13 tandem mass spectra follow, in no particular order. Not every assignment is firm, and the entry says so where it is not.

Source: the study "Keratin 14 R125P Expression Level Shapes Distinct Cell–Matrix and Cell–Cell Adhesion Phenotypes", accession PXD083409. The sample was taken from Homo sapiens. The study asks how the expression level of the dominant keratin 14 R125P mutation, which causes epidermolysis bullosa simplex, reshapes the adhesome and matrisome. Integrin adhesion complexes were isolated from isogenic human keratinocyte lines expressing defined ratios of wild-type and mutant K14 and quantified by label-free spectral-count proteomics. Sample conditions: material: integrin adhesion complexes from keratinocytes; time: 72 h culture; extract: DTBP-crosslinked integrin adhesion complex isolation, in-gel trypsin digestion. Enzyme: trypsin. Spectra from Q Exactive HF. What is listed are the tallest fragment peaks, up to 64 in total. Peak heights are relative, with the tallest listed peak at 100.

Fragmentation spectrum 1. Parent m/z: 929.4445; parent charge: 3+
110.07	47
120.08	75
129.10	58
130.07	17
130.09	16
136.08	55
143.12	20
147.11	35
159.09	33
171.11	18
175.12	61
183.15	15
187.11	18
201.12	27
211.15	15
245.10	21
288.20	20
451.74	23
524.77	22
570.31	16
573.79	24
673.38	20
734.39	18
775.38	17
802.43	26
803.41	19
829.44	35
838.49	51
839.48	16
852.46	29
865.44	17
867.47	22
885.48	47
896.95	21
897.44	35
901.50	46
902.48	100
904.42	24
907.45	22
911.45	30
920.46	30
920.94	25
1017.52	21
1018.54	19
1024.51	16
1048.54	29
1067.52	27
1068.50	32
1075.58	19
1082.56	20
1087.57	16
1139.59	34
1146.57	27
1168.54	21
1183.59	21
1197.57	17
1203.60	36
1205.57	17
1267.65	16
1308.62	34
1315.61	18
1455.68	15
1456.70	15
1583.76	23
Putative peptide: RFQLQEVM(+15.99)MEFQGPMPAGM(+31.99)LIER - outside chance; else RFQLQEVM(+15.99)MEFQGPM(+31.99)PAGMLIER - outside chance
The doubt is over which residue is modified.
Marked peaks for the leading candidate:
120.08,imm(F)
175.12,y(1)
524.77,b(8)^2+
573.79,y(10)^2+
673.38,b(5)
802.43,b(6)
803.41,y(7)-18
901.50,b(7)
1048.54,b(8)
1146.57,y(10)
1203.60,y(11)
1308.62,b(10)
1315.61,y(22)^2+
1455.68,b(11)
1583.76,b(12)

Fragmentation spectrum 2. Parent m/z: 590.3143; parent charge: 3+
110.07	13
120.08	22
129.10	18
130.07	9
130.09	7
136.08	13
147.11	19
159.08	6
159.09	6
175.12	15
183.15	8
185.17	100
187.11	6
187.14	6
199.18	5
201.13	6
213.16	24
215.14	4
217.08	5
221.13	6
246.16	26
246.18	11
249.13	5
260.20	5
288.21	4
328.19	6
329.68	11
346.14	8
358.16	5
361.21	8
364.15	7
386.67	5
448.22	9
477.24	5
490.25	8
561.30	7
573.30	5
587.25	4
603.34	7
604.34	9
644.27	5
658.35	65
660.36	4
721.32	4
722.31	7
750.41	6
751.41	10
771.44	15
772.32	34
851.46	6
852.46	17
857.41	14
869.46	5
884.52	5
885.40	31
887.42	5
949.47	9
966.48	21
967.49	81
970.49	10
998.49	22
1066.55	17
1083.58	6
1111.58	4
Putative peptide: (+42.01)-RDDGTGQLLLPLSDAR - uncertain
Marked peaks:
175.12,y(1)
246.16,y(2)
329.68,y(6)^2+
386.67,b(7)^2+
448.22,y(4)
561.30,y(5)
587.25,b(5)
644.27,b(6)
658.35,y(6)
771.44,y(7)
772.32,b(7)
857.41,a(8)
884.52,y(8)
885.40,b(8)
970.49,a(9)
998.49,b(9)
1083.58,a(10)
1111.58,b(10)

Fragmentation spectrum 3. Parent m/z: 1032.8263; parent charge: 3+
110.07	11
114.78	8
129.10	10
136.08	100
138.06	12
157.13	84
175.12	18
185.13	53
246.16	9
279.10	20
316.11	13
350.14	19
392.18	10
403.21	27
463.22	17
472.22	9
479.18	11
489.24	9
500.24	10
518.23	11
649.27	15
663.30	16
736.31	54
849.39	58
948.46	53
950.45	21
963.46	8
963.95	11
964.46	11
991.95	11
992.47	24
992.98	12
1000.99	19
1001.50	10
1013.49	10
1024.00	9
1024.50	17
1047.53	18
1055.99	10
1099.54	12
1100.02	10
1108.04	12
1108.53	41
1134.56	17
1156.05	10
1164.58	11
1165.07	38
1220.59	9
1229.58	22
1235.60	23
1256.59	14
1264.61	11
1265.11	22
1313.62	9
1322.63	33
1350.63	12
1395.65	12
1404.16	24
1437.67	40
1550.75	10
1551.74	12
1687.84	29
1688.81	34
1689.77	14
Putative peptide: C(+57.02)LYEGETAQIQSHISDTSIILSMDNNR at M+1 - probable
Explained intensity: 28%
Marked peaks:
110.07,imm(H)
136.08,imm(Y)
175.12,y(1)
316.11,internal EGE
350.14,internal YEG
403.21,y(3)
463.22,internal LYEG
479.18,internal YEGE
518.23,y(4)
649.27,y(5)
736.31,y(6)
849.39,y(7)
1404.16,b(25)^2+

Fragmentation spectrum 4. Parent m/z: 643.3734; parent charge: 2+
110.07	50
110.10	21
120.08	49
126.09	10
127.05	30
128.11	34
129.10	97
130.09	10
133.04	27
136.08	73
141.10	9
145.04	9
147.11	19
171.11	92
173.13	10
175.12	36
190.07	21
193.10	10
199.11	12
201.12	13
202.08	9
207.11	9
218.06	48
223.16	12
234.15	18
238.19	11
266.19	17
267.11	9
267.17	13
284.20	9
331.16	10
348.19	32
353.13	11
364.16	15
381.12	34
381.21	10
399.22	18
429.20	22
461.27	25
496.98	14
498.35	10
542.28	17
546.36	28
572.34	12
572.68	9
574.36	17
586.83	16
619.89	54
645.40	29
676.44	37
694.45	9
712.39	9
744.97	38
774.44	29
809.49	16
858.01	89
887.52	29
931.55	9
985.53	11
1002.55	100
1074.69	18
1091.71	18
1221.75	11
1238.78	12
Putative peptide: LK(+42.01)DLEALLNSK - uncertain; else (+42.01)-LKDLEALLNSK - uncertain
The doubt is over which residue is modified.
Marked peaks for the leading candidate:
126.09,imm(K(ac)-17)
129.10,y(1)-18
130.09,y(1)-17
147.11,y(1)
234.15,y(2)
266.19,b(2)-18
267.17,b(2)-17
284.20,b(2)
331.16,y(3)-17
348.19,y(3)
381.21,b(3)-18
399.22,b(3)
429.20,internal DLEA
461.27,y(4)
574.36,y(5)
586.83,y(10)^2+
645.40,y(6)
712.39,b(6)
774.44,y(7)
887.52,y(8)
985.53,y(9)-17
1002.55,y(9)

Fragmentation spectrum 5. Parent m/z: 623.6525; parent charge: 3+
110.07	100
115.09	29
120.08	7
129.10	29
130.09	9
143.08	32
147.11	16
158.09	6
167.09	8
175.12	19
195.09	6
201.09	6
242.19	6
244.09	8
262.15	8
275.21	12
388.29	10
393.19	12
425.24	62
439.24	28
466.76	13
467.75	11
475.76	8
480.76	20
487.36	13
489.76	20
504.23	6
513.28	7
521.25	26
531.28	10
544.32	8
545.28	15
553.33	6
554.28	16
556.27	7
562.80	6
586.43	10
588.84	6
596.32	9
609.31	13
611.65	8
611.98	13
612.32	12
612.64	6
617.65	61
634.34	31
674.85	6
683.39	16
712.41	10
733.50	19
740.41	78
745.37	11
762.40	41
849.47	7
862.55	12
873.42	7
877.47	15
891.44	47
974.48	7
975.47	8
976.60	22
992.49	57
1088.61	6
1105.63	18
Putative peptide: LNREVAGHTEQLQMSR - secure
Explained intensity: 62%
Marked peaks:
110.07,imm(H)
158.09,y(1)-17
167.09,internal GH-28
175.12,y(1)
195.09,internal GH
262.15,y(2)
393.19,y(3)
439.24,b(8)^2+
480.76,b(9)-18^2+
489.76,b(9)^2+
504.23,y(4)-17
513.28,b(4)
521.25,y(4)
545.28,b(10)-18^2+
554.28,b(10)^2+
556.27,y(9)-18^2+
609.31,b(11)-18^2+
617.65,prec-18^3+
634.34,y(5)
674.85,b(12)^2+
683.39,b(6)
712.41,a(7)
740.41,b(7)
745.37,y(6)-17
762.40,y(6)
849.47,a(8)
873.42,y(7)-18
877.47,b(8)
891.44,y(7)
974.48,y(8)-18
975.47,y(8)-17
992.49,y(8)

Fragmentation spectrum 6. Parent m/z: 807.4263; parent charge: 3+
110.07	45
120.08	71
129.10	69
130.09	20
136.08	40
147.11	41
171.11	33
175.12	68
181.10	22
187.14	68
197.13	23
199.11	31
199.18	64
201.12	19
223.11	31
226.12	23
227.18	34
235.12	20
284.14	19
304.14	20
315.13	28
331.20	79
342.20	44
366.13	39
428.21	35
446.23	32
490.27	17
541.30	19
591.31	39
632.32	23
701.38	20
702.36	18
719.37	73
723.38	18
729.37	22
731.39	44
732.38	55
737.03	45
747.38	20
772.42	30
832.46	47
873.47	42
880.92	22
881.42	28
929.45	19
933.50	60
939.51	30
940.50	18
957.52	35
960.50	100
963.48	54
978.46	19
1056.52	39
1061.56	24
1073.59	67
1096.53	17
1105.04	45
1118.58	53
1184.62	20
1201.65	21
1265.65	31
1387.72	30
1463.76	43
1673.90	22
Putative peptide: VPTQP(+15.99)HAPIPTFGQTIQTTVDR - outside chance; else VPTQPH(+15.99)APIPTFGQTIQTTVDR - outside chance; else VPTQPHAP(+15.99)IPTFGQTIQTTVDR - outside chance
The doubt is over which residue is modified.
Marked peaks for the leading candidate:
110.07,imm(H)
120.08,imm(F)
175.12,y(1)
197.13,b(2)
490.27,y(4)
591.31,y(5)
719.37,y(6)
723.38,y(13)-18^2+
729.37,b(7)-18
732.38,y(13)^2+
747.38,b(7)
832.46,y(7)
933.50,y(8)
939.51,b(9)-18
957.52,b(9)
1061.56,y(9)
1118.58,y(10)
1265.65,y(11)
1463.76,y(13)
1673.90,y(15)

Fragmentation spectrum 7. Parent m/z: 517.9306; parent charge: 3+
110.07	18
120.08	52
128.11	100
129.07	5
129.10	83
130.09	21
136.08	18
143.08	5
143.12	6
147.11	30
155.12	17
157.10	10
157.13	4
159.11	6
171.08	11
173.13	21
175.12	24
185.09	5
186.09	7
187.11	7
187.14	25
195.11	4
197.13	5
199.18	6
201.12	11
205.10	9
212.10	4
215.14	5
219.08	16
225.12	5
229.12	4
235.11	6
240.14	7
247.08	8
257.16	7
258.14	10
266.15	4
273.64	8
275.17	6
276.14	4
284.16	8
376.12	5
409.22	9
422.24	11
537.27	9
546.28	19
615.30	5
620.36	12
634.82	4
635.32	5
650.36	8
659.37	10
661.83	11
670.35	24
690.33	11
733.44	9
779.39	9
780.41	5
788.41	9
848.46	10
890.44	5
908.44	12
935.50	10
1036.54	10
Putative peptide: (+42.01)-LQTMKEELDFQK - probable
Explained intensity: 49%
Marked peaks:
120.08,imm(F)
128.11,a(1)
129.10,y(1)-18
130.09,y(1)-17
147.11,y(1)
257.16,y(2)-18
258.14,y(2)-17
266.15,b(2)-18
275.17,y(2)
284.16,b(2)
422.24,y(3)
537.27,y(4)
634.82,y(10)^2+
635.32,y(10)^2+ 13C
650.36,y(5)
690.33,y(11)-17^2+
779.39,y(6)
890.44,y(7)-18
908.44,y(7)
1036.54,y(8)

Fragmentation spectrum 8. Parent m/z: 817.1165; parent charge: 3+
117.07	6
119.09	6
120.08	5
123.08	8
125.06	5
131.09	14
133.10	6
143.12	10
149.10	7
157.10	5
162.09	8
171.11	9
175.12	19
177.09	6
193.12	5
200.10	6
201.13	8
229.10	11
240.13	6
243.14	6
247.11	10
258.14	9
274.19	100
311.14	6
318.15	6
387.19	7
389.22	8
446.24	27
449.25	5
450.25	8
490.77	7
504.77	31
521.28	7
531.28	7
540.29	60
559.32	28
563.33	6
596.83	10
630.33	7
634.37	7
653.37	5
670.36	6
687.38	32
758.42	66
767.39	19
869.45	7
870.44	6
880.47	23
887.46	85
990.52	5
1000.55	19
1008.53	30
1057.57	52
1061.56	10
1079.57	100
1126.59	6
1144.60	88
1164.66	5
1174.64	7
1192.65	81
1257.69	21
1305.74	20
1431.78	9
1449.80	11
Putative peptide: (+42.01)-FGAQLAHIQALISGIEAQLGDVR - uncertain
Marked peaks:
120.08,imm(F)
143.12,internal GI-28
162.09,a(1)
171.11,internal GI
175.12,y(1)
200.10,internal AQ
201.13,internal IS
229.10,b(2)-18
240.13,internal ISG-18
243.14,internal IE
247.11,b(2)
258.14,internal ISG
274.19,y(2)
318.15,b(3)
387.19,internal SGIE
389.22,y(3)
446.24,y(4)
450.25,internal QLAH
504.77,b(9)^2+
531.28,b(10)-18^2+
540.29,b(10)^2+
559.32,y(5)
596.83,b(11)^2+
630.33,b(6)
653.37,b(12)^2+
670.36,y(6)-17
687.38,y(6)
758.42,y(7)
767.39,b(7)
869.45,y(8)-18
870.44,y(8)-17
880.47,b(8)
887.46,y(8)
990.52,b(9)-18
1000.55,y(9)
1008.53,b(9)
1057.57,y(10)
1061.56,b(10)-18
1079.57,b(10)
1126.59,y(11)-18
1144.60,y(11)
1164.66,a(11)
1174.64,b(11)-18
1192.65,b(11)
1257.69,y(12)
1305.74,b(12)
1431.78,b(14)-18
1449.80,b(14)

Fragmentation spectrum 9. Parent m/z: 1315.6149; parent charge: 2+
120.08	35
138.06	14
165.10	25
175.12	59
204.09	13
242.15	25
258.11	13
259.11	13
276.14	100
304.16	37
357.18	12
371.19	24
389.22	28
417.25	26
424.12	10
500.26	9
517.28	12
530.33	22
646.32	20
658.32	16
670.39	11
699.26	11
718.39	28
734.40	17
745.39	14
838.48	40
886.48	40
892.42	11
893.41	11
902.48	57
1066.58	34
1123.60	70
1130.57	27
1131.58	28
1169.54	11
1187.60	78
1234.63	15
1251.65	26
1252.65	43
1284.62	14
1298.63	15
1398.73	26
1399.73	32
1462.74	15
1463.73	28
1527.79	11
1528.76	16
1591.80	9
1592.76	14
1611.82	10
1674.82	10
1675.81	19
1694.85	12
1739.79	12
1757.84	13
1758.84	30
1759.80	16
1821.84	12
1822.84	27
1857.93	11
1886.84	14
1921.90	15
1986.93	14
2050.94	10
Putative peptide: FQLQEVM(+31.99)MEFQGPM(+15.99)PAGMLIER - uncertain; else FQLQEVMM(+31.99)EFQGPMPAGM(+15.99)LIER - outside chance; else FQLQEVM(+31.99)MEFQGPMPAGM(+15.99)LIER - outside chance
The doubt is over which residue is modified.
Marked peaks for the leading candidate:
120.08,imm(F)
175.12,y(1)
242.15,internal QL
258.11,internal QE
259.11,b(2)-17
276.14,b(2)
304.16,y(2)
357.18,internal QEV
371.19,internal LQE
389.22,b(3)
417.25,y(3)
424.12,internal M(+31.99)ME
500.26,b(4)-17
517.28,b(4)
530.33,y(4)
646.32,b(5)
718.39,y(6)
745.39,b(6)
886.48,y(8)
1066.58,y(10)-64
1123.60,y(11)-64
1130.57,y(10)
1131.58,y(10) 13C
1169.54,y(20)-17^2+
1187.60,y(11)
1251.65,y(12)-64
1298.63,y(12)-17
1398.73,y(13)-64
1399.73,y(13)-64 13C
1462.74,y(13)
1821.84,y(16)-64

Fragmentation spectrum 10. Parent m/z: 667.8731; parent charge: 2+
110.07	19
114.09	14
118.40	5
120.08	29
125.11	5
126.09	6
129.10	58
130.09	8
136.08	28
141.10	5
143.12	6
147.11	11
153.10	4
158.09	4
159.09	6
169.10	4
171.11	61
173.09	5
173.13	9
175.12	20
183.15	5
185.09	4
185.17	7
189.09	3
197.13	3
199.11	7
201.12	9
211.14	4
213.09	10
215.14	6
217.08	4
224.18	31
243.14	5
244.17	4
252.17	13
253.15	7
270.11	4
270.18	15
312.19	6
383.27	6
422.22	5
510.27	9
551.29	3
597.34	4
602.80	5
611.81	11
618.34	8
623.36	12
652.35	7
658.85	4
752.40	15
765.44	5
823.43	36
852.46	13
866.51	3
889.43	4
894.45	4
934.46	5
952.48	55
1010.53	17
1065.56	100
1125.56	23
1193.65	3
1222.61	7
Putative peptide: (+42.01)-VKLEAEIATYR - probable
Explained intensity: 44%
Marked peaks:
114.09,a(1)
136.08,imm(Y)
158.09,y(1)-17
173.09,internal AT
175.12,y(1)
215.14,internal LE-28
243.14,internal LE
252.17,b(2)-18
253.15,b(2)-17
270.18,b(2)
383.27,b(3)
510.27,y(4)
623.36,y(5)
752.40,y(6)
823.43,y(7)
934.46,y(8)-18
952.48,y(8)
1065.56,y(9)
1193.65,y(10)

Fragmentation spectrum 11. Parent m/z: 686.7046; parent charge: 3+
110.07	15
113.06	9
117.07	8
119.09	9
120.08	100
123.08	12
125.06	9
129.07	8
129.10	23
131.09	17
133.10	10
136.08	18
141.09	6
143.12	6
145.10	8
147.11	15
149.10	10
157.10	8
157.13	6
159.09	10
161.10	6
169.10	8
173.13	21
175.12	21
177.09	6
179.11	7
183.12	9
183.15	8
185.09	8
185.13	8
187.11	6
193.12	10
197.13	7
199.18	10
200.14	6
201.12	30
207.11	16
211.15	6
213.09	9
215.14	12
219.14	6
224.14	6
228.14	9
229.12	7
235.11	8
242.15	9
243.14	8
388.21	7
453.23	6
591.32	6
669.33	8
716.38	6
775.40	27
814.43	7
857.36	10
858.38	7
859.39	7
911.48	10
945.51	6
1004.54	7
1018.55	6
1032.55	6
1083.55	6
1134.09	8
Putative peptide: VQLNLMDLVSGIP(+15.99)ATQSQK - uncertain
Marked peaks:
129.10,y(1)-18
147.11,y(1)
200.14,a(2)
228.14,b(2)
388.21,y(7)^2+
591.32,y(5)
775.40,y(7)
814.43,b(7)
945.51,y(9)
1032.55,y(10)

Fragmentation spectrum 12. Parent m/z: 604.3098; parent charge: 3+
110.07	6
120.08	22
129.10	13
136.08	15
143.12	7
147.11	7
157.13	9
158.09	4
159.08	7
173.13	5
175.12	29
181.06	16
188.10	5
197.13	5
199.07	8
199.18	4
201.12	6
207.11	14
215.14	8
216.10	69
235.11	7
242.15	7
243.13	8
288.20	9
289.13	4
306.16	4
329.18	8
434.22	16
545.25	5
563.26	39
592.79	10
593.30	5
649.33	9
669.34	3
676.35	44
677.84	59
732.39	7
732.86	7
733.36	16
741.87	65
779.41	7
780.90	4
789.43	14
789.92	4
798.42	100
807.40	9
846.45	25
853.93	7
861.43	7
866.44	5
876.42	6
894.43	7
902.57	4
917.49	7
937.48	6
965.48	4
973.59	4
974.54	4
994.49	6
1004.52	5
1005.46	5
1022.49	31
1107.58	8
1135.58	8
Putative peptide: unknown

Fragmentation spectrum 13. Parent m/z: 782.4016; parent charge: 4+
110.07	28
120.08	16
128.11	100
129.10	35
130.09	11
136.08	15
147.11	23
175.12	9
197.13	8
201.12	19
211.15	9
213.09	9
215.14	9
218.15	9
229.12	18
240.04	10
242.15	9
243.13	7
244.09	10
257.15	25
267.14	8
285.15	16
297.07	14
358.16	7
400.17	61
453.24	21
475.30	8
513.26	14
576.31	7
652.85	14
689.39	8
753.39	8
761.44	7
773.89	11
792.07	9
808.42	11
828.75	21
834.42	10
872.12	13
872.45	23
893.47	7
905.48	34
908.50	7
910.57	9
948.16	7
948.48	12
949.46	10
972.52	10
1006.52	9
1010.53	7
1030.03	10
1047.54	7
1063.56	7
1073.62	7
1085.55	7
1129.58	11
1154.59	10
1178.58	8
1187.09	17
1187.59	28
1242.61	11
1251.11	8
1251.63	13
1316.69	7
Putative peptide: (+42.01)-LEDLLQDAQDEKEQLNEYKGHLSGLAK - probable
Explained intensity: 65%
Marked peaks:
110.07,imm(H)
128.11,a(1)
129.10,y(1)-18
130.09,y(1)-17
136.08,imm(Y)
147.11,y(1)
201.12,y(2)-17
218.15,y(2)
229.12,internal DL
242.15,internal LQ
244.09,internal QD
257.15,a(2)
267.14,b(2)-18
285.15,b(2)
358.16,internal EDL
400.17,b(3)
475.30,y(5)
513.26,b(4)
753.39,y(20)^3+
834.42,y(22)^3+
872.12,y(23)^3+
872.45,y(23)^3+ 13C
910.57,y(9)
948.16,y(25)^3+
972.52,y(17)^2+
1030.03,y(18)^2+
1073.62,y(10)
1085.55,y(19)-17^2+
1129.58,y(20)^2+
1178.58,y(21)-17^2+
1187.09,y(21)^2+
1187.59,y(21)^2+ 13C
1242.61,y(22)-17^2+
1251.11,y(22)^2+
1316.69,y(12)